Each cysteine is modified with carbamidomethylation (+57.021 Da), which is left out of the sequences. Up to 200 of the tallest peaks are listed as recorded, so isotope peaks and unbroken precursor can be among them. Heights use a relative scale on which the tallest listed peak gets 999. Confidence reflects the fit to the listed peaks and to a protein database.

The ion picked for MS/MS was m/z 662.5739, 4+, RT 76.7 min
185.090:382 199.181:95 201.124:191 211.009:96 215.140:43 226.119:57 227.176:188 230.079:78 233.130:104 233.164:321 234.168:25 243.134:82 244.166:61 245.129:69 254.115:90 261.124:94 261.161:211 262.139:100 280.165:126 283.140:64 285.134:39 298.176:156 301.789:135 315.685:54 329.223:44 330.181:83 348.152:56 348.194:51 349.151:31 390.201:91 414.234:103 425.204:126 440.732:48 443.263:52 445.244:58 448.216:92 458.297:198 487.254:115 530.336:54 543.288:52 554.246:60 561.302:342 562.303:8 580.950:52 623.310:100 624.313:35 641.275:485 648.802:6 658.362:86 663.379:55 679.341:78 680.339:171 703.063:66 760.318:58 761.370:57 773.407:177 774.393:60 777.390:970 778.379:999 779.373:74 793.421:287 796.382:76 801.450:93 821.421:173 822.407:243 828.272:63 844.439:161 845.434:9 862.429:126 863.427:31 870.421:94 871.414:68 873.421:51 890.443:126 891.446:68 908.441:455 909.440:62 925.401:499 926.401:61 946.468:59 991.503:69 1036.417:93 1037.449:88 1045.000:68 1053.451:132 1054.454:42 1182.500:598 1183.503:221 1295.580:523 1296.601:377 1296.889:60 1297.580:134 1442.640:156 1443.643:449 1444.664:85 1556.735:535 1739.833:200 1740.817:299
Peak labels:
262.139	y2
425.204	y3
554.246	y4
641.275	y5
925.401	y7
1053.451	y8
1182.500	y9
1295.580	y10
1442.640	y11
778.379	y12++
1739.833	y14
870.421	y14++
414.234	b4
561.302	b5
658.362	b6
821.421	b7
908.441	b8
760.318	y6-H2O
1036.417	y8-NH3
543.288	b5-H2O
890.443	b8-H2O
793.421	a7
280.165	int(PSL-H2O)
298.176	int(PSL)
348.152	int(PYS)
390.201	int(FLE)
445.244	int(PSLF)
448.216	int(GDKF)
562.303	b5 M+1
891.446	b8-H2O M+1
909.440	b8 M+1
926.401	y7 M+1
1054.454	y8 M+1
1183.503	y9 M+1
Likeliest peptide: LGDKFPYSPSLFLEQFHSEYDK
How sure: firm, 99%
Modifications: none | Molecular formula: C125H175N27O37 | Theoretical neutral mass: 2646.2642 Da | Precursor mass error: +0.9 ppm | Bonds covered: 15 of 21 | Measured neutral mass: 2646.266 Da

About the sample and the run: Organism of origin: Sordaria macrospora. The sample: strain: R19027 (wild type); genotype: wild type; genome: PRJNA391581; material: mycelium; time: 7 days; medium: BMM liquid medium; method: trypsin digestion, pH 8. Protease for the digest: trypsin.